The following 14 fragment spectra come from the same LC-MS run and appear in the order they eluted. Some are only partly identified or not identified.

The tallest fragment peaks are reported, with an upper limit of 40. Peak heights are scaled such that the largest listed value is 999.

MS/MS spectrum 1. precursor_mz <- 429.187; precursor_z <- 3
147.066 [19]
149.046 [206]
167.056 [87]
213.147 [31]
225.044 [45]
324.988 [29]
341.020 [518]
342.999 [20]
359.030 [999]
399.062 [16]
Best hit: M[+15.9949]DSM[+15.9949]DLEREK
Match confidence: 0.60
Other possibilities: none of these (confidence 0.40)
Observed mass: 1284.539 Da
Fragment matches: no ion series assigned

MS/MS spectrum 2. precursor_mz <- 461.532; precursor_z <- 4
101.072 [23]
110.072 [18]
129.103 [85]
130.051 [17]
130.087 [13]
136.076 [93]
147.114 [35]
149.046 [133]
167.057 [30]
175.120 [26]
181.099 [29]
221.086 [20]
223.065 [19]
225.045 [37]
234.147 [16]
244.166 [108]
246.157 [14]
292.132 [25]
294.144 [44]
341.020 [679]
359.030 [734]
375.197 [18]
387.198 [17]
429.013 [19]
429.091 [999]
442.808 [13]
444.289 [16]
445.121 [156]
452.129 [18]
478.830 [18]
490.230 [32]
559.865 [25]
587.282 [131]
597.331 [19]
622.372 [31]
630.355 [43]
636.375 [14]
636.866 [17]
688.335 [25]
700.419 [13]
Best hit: TREPLQPRPPVKPLSK
Match confidence: 0.90
Matched intensity: 7%
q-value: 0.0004
Observed mass: 1842.099 Da
Order not fixed by the main ion series: T1-E3, P4-L5, P7-V11, P13-L14
Fragment matches:
101.072 [23] <immonium Q>
110.072 [18] <unassigned>
129.103 [85] <y1-H2O>
130.051 [17] <unassigned>
130.087 [13] <y1-NH3>
136.076 [93] <unassigned>
147.114 [35] <y1>
149.046 [133] <unassigned>
167.057 [30] <unassigned>
175.120 [26] <unassigned>
181.099 [29] <unassigned>
221.086 [20] <unassigned>
223.065 [19] <unassigned>
225.045 [37] <unassigned>
234.147 [16] <y2>
244.166 [108] <unassigned>
246.157 [14] <unassigned>
292.132 [25] <unassigned>
294.144 [44] <unassigned>
341.020 [679] <unassigned>
359.030 [734] <unassigned>
375.197 [18] <unassigned>
387.198 [17] <b3>
429.013 [19] <unassigned>
429.091 [999] <unassigned>
442.808 [13] <unassigned>
444.289 [16] <y4>
445.121 [156] <unassigned>
452.129 [18] <unassigned>
478.830 [18] <unassigned>
490.230 [32] <unassigned>
559.865 [25] <y10(2+)>
587.282 [131] <unassigned>
597.331 [19] <b5>
622.372 [31] <unassigned>
630.355 [43] <unassigned>
636.375 [14] <b11(2+)>
636.866 [17] <unassigned>
688.335 [25] <unassigned>
700.419 [13] <b12(2+)>

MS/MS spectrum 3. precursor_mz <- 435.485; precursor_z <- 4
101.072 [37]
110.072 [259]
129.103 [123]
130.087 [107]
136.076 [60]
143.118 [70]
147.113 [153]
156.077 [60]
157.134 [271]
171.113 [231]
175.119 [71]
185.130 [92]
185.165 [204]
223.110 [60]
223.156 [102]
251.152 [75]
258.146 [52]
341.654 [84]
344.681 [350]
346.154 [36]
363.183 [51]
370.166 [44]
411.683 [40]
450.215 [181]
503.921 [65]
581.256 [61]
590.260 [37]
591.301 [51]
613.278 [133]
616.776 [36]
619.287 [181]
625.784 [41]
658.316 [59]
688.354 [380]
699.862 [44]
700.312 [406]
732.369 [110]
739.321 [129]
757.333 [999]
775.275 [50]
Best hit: LVQENSRDHIESAIK
Match confidence: 0.60
Other possibilities: none of these (confidence 0.40)
Observed mass: 1737.911 Da
Fragment matches:
101.072 [37] <immonium Q>
110.072 [259] <immonium H>
129.103 [123] <y1-H2O>
130.087 [107] <y1-NH3>
136.076 [60] <unassigned>
143.118 [70] <unassigned>
147.113 [153] <y1>
156.077 [60] <unassigned>
157.134 [271] <unassigned>
171.113 [231] <unassigned>
175.119 [71] <unassigned>
185.130 [92] <unassigned>
185.165 [204] <a2>
223.110 [60] <unassigned>
223.156 [102] <unassigned>
251.152 [75] <unassigned>
258.146 [52] <unassigned>
341.654 [84] <unassigned>
344.681 [350] <unassigned>
346.154 [36] <unassigned>
363.183 [51] <unassigned>
370.166 [44] <unassigned>
411.683 [40] <unassigned>
450.215 [181] <unassigned>
503.921 [65] <unassigned>
581.256 [61] <unassigned>
590.260 [37] <unassigned>
591.301 [51] <unassigned>
613.278 [133] <unassigned>
616.776 [36] <unassigned>
619.287 [181] <unassigned>
625.784 [41] <unassigned>
658.316 [59] <unassigned>
688.354 [380] <unassigned>
699.862 [44] <y12(2+)>
700.312 [406] <unassigned>
732.369 [110] <unassigned>
739.321 [129] <unassigned>
757.333 [999] <unassigned>
775.275 [50] <unassigned>
Likely co-fragmented peptide: IGSYSGMR, 2+, precursor 435.71. Ions: 171.113 -> b2, 175.119 -> y1, 258.146 -> b3, 363.183 -> y3, 450.215 -> y4, 613.278 -> y5, 700.312 -> y6, 757.333 -> y7

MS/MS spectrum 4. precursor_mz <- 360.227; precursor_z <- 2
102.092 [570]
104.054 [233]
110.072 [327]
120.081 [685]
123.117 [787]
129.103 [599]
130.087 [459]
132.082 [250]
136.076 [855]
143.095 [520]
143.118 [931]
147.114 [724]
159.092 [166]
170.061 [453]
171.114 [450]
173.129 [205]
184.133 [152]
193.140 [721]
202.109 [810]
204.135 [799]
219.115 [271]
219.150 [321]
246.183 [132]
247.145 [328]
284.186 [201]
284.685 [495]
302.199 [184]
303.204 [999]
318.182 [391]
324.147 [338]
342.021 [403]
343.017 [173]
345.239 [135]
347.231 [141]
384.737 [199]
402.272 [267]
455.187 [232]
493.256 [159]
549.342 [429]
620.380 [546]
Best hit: VAFVVGK
Match confidence: 0.99
Matched intensity: 43%
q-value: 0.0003
Observed mass: 718.439 Da
Order not fixed by the main ion series: none
Fragment matches:
102.092 [570] <unassigned>
104.054 [233] <unassigned>
110.072 [327] <unassigned>
120.081 [685] <immonium F>
123.117 [787] <unassigned>
129.103 [599] <y1-H2O>
130.087 [459] <y1-NH3>
132.082 [250] <unassigned>
136.076 [855] <unassigned>
143.095 [520] <unassigned>
143.118 [931] <a2>
147.114 [724] <y1>
159.092 [166] <unassigned>
170.061 [453] <unassigned>
171.114 [450] <b2>
173.129 [205] <unassigned>
184.133 [152] <unassigned>
193.140 [721] <unassigned>
202.109 [810] <unassigned>
204.135 [799] <y2>
219.115 [271] <unassigned>
219.150 [321] <unassigned>
246.183 [132] <unassigned>
247.145 [328] <unassigned>
284.186 [201] <unassigned>
284.685 [495] <unassigned>
302.199 [184] <unassigned>
303.204 [999] <y3>
318.182 [391] <b3>
324.147 [338] <unassigned>
342.021 [403] <unassigned>
343.017 [173] <unassigned>
345.239 [135] <unassigned>
347.231 [141] <unassigned>
384.737 [199] <unassigned>
402.272 [267] <y4>
455.187 [232] <unassigned>
493.256 [159] <unassigned>
549.342 [429] <y5>
620.380 [546] <y6>

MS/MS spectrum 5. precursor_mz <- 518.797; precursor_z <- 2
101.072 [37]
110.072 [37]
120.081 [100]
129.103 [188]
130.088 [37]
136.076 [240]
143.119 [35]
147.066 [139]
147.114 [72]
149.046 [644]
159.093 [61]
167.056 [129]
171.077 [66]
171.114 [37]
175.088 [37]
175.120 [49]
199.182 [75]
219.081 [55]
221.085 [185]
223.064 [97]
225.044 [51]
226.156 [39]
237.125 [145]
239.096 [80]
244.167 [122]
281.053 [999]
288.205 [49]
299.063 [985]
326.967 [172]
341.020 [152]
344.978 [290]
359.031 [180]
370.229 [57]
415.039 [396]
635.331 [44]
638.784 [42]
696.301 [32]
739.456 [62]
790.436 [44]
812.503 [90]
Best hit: KFQEIFPK
Match confidence: 0.90
Matched intensity: 9%
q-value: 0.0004
Observed mass: 1035.579 Da
Order not fixed by the main ion series: K1-F6
Fragment matches:
101.072 [37] <immonium Q>
110.072 [37] <unassigned>
120.081 [100] <immonium F>
129.103 [188] <y1-H2O>
130.088 [37] <y1-NH3>
136.076 [240] <unassigned>
143.119 [35] <unassigned>
147.066 [139] <unassigned>
147.114 [72] <y1>
149.046 [644] <unassigned>
159.093 [61] <unassigned>
167.056 [129] <unassigned>
171.077 [66] <unassigned>
171.114 [37] <unassigned>
175.088 [37] <unassigned>
175.120 [49] <unassigned>
199.182 [75] <unassigned>
219.081 [55] <unassigned>
221.085 [185] <unassigned>
223.064 [97] <unassigned>
225.044 [51] <unassigned>
226.156 [39] <y2-H2O>
237.125 [145] <unassigned>
239.096 [80] <unassigned>
244.167 [122] <y2>
281.053 [999] <unassigned>
288.205 [49] <unassigned>
299.063 [985] <unassigned>
326.967 [172] <unassigned>
341.020 [152] <unassigned>
344.978 [290] <unassigned>
359.031 [180] <unassigned>
370.229 [57] <unassigned>
415.039 [396] <unassigned>
635.331 [44] <unassigned>
638.784 [42] <unassigned>
696.301 [32] <unassigned>
739.456 [62] <unassigned>
790.436 [44] <unassigned>
812.503 [90] <unassigned>

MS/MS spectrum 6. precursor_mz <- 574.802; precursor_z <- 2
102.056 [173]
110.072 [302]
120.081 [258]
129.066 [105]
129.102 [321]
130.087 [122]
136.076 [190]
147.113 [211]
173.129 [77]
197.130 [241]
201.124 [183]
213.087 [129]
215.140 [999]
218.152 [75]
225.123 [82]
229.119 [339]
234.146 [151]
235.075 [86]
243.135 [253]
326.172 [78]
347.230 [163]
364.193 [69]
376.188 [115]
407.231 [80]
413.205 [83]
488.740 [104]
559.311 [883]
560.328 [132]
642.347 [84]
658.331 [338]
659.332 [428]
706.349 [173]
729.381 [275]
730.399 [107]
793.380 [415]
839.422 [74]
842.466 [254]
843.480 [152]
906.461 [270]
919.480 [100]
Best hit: EILSM[+15.9949]PDLSK
Match confidence: 0.99
Matched intensity: 67%
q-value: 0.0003
Observed mass: 1147.589 Da
Order not fixed by the main ion series: E1-I2, P6-D7
Fragment matches:
102.056 [173] <a1>
110.072 [302] <unassigned>
120.081 [258] <unassigned>
129.066 [105] <unassigned>
129.102 [321] <y1-H2O>
130.087 [122] <y1-NH3>
136.076 [190] <unassigned>
147.113 [211] <y1>
173.129 [77] <LS-CO internal>
197.130 [241] <unassigned>
201.124 [183] <LS internal>
213.087 [129] <PD internal>
215.140 [999] <a2>
218.152 [75] <unassigned>
225.123 [82] <b2-H2O>
229.119 [339] <DL internal>
234.146 [151] <y2>
235.075 [86] <SM[+15.9949] internal>
243.135 [253] <b2>
326.172 [78] <PDL internal>
347.230 [163] <y3>
364.193 [69] <unassigned>
376.188 [115] <unassigned>
407.231 [80] <unassigned>
413.205 [83] <PDLS internal>
488.740 [104] <unassigned>
559.311 [883] <y5>
560.328 [132] <unassigned>
642.347 [84] <y6-CH4SO>
658.331 [338] <unassigned>
659.332 [428] <unassigned>
706.349 [173] <y6>
729.381 [275] <y7-CH4SO>
730.399 [107] <unassigned>
793.380 [415] <y7>
839.422 [74] <unassigned>
842.466 [254] <y8-CH4SO>
843.480 [152] <unassigned>
906.461 [270] <y8>
919.480 [100] <unassigned>

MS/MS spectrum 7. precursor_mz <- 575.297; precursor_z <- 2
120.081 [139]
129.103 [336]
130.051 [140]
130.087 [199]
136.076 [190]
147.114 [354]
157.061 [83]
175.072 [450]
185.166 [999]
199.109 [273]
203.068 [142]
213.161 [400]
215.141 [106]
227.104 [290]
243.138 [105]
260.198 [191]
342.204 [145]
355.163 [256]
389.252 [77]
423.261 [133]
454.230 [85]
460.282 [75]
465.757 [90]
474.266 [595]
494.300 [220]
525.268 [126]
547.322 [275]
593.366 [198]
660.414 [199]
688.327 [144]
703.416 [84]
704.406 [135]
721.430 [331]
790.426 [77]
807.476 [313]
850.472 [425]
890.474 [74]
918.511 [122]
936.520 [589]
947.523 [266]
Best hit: DSPEQVAYLK
Match confidence: 0.99
Matched intensity: 56%
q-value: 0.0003
Observed mass: 1148.579 Da
Order not fixed by the main ion series: D1-S2
Fragment matches:
120.081 [139] <unassigned>
129.103 [336] <y1-H2O>
130.051 [140] <unassigned>
130.087 [199] <y1-NH3>
136.076 [190] <immonium Y>
147.114 [354] <y1>
157.061 [83] <unassigned>
175.072 [450] <a2>
185.166 [999] <unassigned>
199.109 [273] <PE-CO internal>
203.068 [142] <b2>
213.161 [400] <unassigned>
215.141 [106] <unassigned>
227.104 [290] <PE internal>
243.138 [105] <unassigned>
260.198 [191] <y2>
342.204 [145] <unassigned>
355.163 [256] <PEQ internal>
389.252 [77] <unassigned>
423.261 [133] <y3>
454.230 [85] <PEQV internal>
460.282 [75] <unassigned>
465.757 [90] <y8-NH3(2+)>
474.266 [595] <y8(2+)>
494.300 [220] <y4>
525.268 [126] <PEQVA internal>
547.322 [275] <unassigned>
593.366 [198] <y5>
660.414 [199] <unassigned>
688.327 [144] <unassigned>
703.416 [84] <unassigned>
704.406 [135] <y6-NH3>
721.430 [331] <y6>
790.426 [77] <unassigned>
807.476 [313] <unassigned>
850.472 [425] <y7>
890.474 [74] <unassigned>
918.511 [122] <unassigned>
936.520 [589] <unassigned>
947.523 [266] <y8>

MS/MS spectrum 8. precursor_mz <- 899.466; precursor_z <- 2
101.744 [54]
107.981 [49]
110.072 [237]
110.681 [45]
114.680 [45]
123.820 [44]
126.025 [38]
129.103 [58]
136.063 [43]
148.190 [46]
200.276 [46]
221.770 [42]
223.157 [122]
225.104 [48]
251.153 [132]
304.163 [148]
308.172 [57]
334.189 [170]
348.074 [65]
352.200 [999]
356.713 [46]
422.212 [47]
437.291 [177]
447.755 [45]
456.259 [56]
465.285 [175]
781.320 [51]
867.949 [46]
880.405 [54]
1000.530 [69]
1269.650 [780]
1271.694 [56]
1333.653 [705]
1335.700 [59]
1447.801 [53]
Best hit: LTHIPSGIVVSM[+15.9949]QDER
Match confidence: 0.90
Matched intensity: 75%
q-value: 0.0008
Observed mass: 1796.917 Da
Order not fixed by the main ion series: L1-H3, P5-V10, S11-D14, E15-R16
Fragment matches:
101.744 [54] <unassigned>
107.981 [49] <unassigned>
110.072 [237] <immonium H>
110.681 [45] <unassigned>
114.680 [45] <unassigned>
123.820 [44] <unassigned>
126.025 [38] <unassigned>
129.103 [58] <unassigned>
136.063 [43] <unassigned>
148.190 [46] <unassigned>
200.276 [46] <unassigned>
221.770 [42] <unassigned>
223.157 [122] <HI-CO internal>
225.104 [48] <unassigned>
251.153 [132] <HI internal>
304.163 [148] <y2>
308.172 [57] <unassigned>
334.189 [170] <b3-H2O>
348.074 [65] <unassigned>
352.200 [999] <b3>
356.713 [46] <unassigned>
422.212 [47] <unassigned>
437.291 [177] <a4>
447.755 [45] <unassigned>
456.259 [56] <unassigned>
465.285 [175] <b4>
781.320 [51] <y6>
867.949 [46] <unassigned>
880.405 [54] <unassigned>
1000.530 [69] <unassigned>
1269.650 [780] <y12-CH4SO>
1271.694 [56] <unassigned>
1333.653 [705] <y12>
1335.700 [59] <unassigned>
1447.801 [53] <unassigned>

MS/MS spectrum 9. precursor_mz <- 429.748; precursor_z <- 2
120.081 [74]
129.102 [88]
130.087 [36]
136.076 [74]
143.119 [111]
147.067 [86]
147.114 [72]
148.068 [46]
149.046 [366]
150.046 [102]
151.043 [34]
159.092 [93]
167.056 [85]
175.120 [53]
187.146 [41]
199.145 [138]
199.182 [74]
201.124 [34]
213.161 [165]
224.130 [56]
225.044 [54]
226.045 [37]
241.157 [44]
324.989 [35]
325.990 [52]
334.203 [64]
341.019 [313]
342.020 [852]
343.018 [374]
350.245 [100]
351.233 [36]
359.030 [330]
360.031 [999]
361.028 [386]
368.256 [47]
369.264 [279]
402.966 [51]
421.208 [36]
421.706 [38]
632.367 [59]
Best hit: GLWIQNK
Match confidence: 0.35
Other possibilities: GLAVAWNK (confidence 0.20); none of these (confidence 0.45)
Observed mass: 857.481 Da
Fragment matches (best match):
120.081 [74] <unassigned>
129.102 [88] <y1-H2O>
130.087 [36] <y1-NH3>
136.076 [74] <unassigned>
143.119 [111] <a2>
147.067 [86] <unassigned>
147.114 [72] <y1>
148.068 [46] <unassigned>
149.046 [366] <unassigned>
150.046 [102] <unassigned>
151.043 [34] <unassigned>
159.092 [93] <immonium W>
167.056 [85] <unassigned>
175.120 [53] <unassigned>
187.146 [41] <unassigned>
199.145 [138] <unassigned>
199.182 [74] <unassigned>
201.124 [34] <unassigned>
213.161 [165] <unassigned>
224.130 [56] <unassigned>
225.044 [54] <unassigned>
226.045 [37] <unassigned>
241.157 [44] <unassigned>
324.989 [35] <unassigned>
325.990 [52] <unassigned>
334.203 [64] <unassigned>
341.019 [313] <unassigned>
342.020 [852] <unassigned>
343.018 [374] <unassigned>
350.245 [100] <unassigned>
351.233 [36] <unassigned>
359.030 [330] <unassigned>
360.031 [999] <unassigned>
361.028 [386] <unassigned>
368.256 [47] <unassigned>
369.264 [279] <unassigned>
402.966 [51] <unassigned>
421.208 [36] <unassigned>
421.706 [38] <unassigned>
632.367 [59] <unassigned>

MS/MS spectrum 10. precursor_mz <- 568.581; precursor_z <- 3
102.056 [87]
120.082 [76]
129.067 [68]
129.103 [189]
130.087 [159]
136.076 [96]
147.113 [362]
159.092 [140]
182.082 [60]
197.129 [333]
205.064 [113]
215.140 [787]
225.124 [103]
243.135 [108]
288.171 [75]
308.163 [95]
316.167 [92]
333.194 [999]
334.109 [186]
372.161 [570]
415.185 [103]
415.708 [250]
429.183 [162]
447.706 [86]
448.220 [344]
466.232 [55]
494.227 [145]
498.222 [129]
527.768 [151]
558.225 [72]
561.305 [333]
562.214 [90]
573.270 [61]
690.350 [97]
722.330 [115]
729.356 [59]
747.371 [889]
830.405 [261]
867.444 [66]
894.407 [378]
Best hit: IENHGMFM[+15.9949]YMSEAK
Match confidence: 0.45
Other possibilities: IENHGMFMYM[+15.9949]SEAK (confidence 0.40); IENHGM[+15.9949]FMYMSEAK (confidence 0.10)
Observed mass: 1702.721 Da
Fragment matches (best match):
102.056 [87] <immonium E>
120.082 [76] <immonium F>
129.067 [68] <unassigned>
129.103 [189] <y1-H2O>
130.087 [159] <y1-NH3>
136.076 [96] <immonium Y>
147.113 [362] <y1>
159.092 [140] <unassigned>
182.082 [60] <unassigned>
197.129 [333] <unassigned>
205.064 [113] <unassigned>
215.140 [787] <a2>
225.124 [103] <b2-H2O>
243.135 [108] <b2>
288.171 [75] <unassigned>
308.163 [95] <unassigned>
316.167 [92] <unassigned>
333.194 [999] <unassigned>
334.109 [186] <unassigned>
372.161 [570] <unassigned>
415.185 [103] <b7(2+)>
415.708 [250] <unassigned>
429.183 [162] <y7-H2O(2+)>
447.706 [86] <unassigned>
448.220 [344] <unassigned>
466.232 [55] <unassigned>
494.227 [145] <b4>
498.222 [129] <unassigned>
527.768 [151] <unassigned>
558.225 [72] <unassigned>
561.305 [333] <unassigned>
562.214 [90] <unassigned>
573.270 [61] <unassigned>
690.350 [97] <unassigned>
722.330 [115] <unassigned>
729.356 [59] <unassigned>
747.371 [889] <unassigned>
830.405 [261] <unassigned>
867.444 [66] <unassigned>
894.407 [378] <unassigned>

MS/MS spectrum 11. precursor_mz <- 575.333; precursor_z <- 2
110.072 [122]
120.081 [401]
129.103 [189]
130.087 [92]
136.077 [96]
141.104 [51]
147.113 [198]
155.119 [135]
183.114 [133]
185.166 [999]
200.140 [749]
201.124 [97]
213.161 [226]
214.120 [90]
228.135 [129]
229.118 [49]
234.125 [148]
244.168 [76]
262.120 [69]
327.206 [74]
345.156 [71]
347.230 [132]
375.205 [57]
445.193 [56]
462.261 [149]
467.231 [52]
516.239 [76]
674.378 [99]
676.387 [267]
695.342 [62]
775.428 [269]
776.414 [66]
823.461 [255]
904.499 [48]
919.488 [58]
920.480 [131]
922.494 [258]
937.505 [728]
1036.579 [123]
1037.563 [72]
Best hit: LVNFTLDSLK
Match confidence: 0.99
Matched intensity: 64%
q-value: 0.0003
Observed mass: 1148.651 Da
Order not fixed by the main ion series: T5-L6, S8-L9
Fragment matches:
110.072 [122] <unassigned>
120.081 [401] <immonium F>
129.103 [189] <y1-H2O>
130.087 [92] <y1-NH3>
136.077 [96] <unassigned>
141.104 [51] <unassigned>
147.113 [198] <y1>
155.119 [135] <unassigned>
183.114 [133] <SL-H2O internal>
185.166 [999] <a2>
200.140 [749] <unassigned>
201.124 [97] <SL internal>
213.161 [226] <b2>
214.120 [90] <VN internal>
228.135 [129] <unassigned>
229.118 [49] <LD internal>
234.125 [148] <NF-CO internal>
244.168 [76] <unassigned>
262.120 [69] <NF internal>
327.206 [74] <b3>
345.156 [71] <unassigned>
347.230 [132] <y3>
375.205 [57] <unassigned>
445.193 [56] <unassigned>
462.261 [149] <y4>
467.231 [52] <unassigned>
516.239 [76] <unassigned>
674.378 [99] <unassigned>
676.387 [267] <y6>
695.342 [62] <unassigned>
775.428 [269] <unassigned>
776.414 [66] <unassigned>
823.461 [255] <y7>
904.499 [48] <unassigned>
919.488 [58] <y8-H2O>
920.480 [131] <y8-NH3>
922.494 [258] <unassigned>
937.505 [728] <y8>
1036.579 [123] <y9>
1037.563 [72] <unassigned>

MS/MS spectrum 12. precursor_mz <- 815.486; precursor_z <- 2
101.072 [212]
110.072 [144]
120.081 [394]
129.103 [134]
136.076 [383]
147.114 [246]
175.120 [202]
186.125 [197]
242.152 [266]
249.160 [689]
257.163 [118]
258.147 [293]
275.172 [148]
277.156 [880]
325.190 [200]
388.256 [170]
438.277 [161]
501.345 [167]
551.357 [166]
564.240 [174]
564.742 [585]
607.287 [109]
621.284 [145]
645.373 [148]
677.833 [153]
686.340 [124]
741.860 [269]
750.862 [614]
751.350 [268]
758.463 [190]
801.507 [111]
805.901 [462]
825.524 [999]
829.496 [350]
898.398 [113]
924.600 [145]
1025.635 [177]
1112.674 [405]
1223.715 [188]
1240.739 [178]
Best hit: YLIQSTVPNILLQK
Match confidence: 0.99
Matched intensity: 57%
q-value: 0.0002
Observed mass: 1628.957 Da
Order not fixed by the main ion series: Y1-L2, P8-I10
Fragment matches:
101.072 [212] <immonium Q>
110.072 [144] <unassigned>
120.081 [394] <unassigned>
129.103 [134] <y1-H2O>
136.076 [383] <immonium Y>
147.114 [246] <y1>
175.120 [202] <unassigned>
186.125 [197] <unassigned>
242.152 [266] <IQ internal>
249.160 [689] <a2>
257.163 [118] <y2-H2O>
258.147 [293] <y2-NH3>
275.172 [148] <y2>
277.156 [880] <b2>
325.190 [200] <PNI internal>
388.256 [170] <y3>
438.277 [161] <PNIL internal>
501.345 [167] <y4>
551.357 [166] <PNILL internal>
564.240 [174] <unassigned>
564.742 [585] <unassigned>
607.287 [109] <unassigned>
621.284 [145] <unassigned>
645.373 [148] <unassigned>
677.833 [153] <unassigned>
686.340 [124] <unassigned>
741.860 [269] <unassigned>
750.862 [614] <unassigned>
751.350 [268] <unassigned>
758.463 [190] <unassigned>
801.507 [111] <unassigned>
805.901 [462] <unassigned>
825.524 [999] <y7>
829.496 [350] <unassigned>
898.398 [113] <unassigned>
924.600 [145] <y8>
1025.635 [177] <y9>
1112.674 [405] <y10>
1223.715 [188] <y11-NH3>
1240.739 [178] <y11>

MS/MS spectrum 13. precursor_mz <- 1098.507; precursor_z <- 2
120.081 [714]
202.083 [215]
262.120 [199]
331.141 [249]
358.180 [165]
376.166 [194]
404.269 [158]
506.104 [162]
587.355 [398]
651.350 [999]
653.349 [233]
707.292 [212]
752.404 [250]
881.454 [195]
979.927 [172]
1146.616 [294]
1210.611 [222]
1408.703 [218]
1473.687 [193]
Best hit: NSFNNFDFTEVETPM[+15.9949]LFK
Match confidence: 0.90
Matched intensity: 74%
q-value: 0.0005
Observed mass: 2194.999 Da
Order not fixed by the main ion series: N1-S2, F3-F8, T9-V11, P14-K18
Fragment matches:
120.081 [714] <immonium F>
202.083 [215] <b2>
262.120 [199] <FN internal>
331.141 [249] <b3-H2O>
358.180 [165] <PM[+15.9949]L internal>
376.166 [194] <unassigned>
404.269 [158] <unassigned>
506.104 [162] <unassigned>
587.355 [398] <y5-CH4SO>
651.350 [999] <y5>
653.349 [233] <unassigned>
707.292 [212] <b6-NH3>
752.404 [250] <y6>
881.454 [195] <y7>
979.927 [172] <unassigned>
1146.616 [294] <unassigned>
1210.611 [222] <y10>
1408.703 [218] <y12-CH4SO>
1473.687 [193] <unassigned>

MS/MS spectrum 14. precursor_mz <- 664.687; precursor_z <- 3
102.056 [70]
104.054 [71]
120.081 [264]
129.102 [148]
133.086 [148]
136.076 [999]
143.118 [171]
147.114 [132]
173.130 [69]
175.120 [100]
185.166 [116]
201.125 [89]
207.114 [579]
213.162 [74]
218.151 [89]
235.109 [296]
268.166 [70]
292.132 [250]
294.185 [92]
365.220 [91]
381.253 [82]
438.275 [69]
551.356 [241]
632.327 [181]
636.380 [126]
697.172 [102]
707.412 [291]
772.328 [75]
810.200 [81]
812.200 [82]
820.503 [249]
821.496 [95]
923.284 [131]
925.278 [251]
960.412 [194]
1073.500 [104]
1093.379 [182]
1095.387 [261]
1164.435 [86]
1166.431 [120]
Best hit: LPTEDSEMGLVLASALFAK
Match confidence: 0.99
Matched intensity: 30%
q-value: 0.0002
Observed mass: 1991.039 Da
Order not fixed by the main ion series: L1-E7, M8-G9, S14-L16
Fragment matches:
102.056 [70] <immonium E>
104.054 [71] <immonium M>
120.081 [264] <immonium F>
129.102 [148] <y1-H2O>
133.086 [148] <unassigned>
136.076 [999] <unassigned>
143.118 [171] <unassigned>
147.114 [132] <y1>
173.130 [69] <unassigned>
175.120 [100] <unassigned>
185.166 [116] <unassigned>
201.125 [89] <y2-NH3>
207.114 [579] <unassigned>
213.162 [74] <unassigned>
218.151 [89] <y2>
235.109 [296] <unassigned>
268.166 [70] <unassigned>
292.132 [250] <unassigned>
294.185 [92] <b3-H2O>
365.220 [91] <y3>
381.253 [82] <unassigned>
438.275 [69] <unassigned>
551.356 [241] <unassigned>
632.327 [181] <unassigned>
636.380 [126] <y6>
697.172 [102] <unassigned>
707.412 [291] <y7>
772.328 [75] <b7>
810.200 [81] <unassigned>
812.200 [82] <unassigned>
820.503 [249] <y8>
821.496 [95] <unassigned>
923.284 [131] <unassigned>
925.278 [251] <unassigned>
960.412 [194] <b9>
1073.500 [104] <b10>
1093.379 [182] <unassigned>
1095.387 [261] <unassigned>
1164.435 [86] <unassigned>
1166.431 [120] <unassigned>

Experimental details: The sample was prepared from Saccharomyces cerevisiae. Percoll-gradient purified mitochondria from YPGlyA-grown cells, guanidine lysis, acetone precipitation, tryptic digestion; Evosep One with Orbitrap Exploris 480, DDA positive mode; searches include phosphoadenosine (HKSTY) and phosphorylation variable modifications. Experimental condition: material: mitochondria; genotype: fmp40 deletion; method: Orbitrap Exploris 480, DDA positive mode. Proteins were subjected to digestion with trypsin. Fragmented using HCD.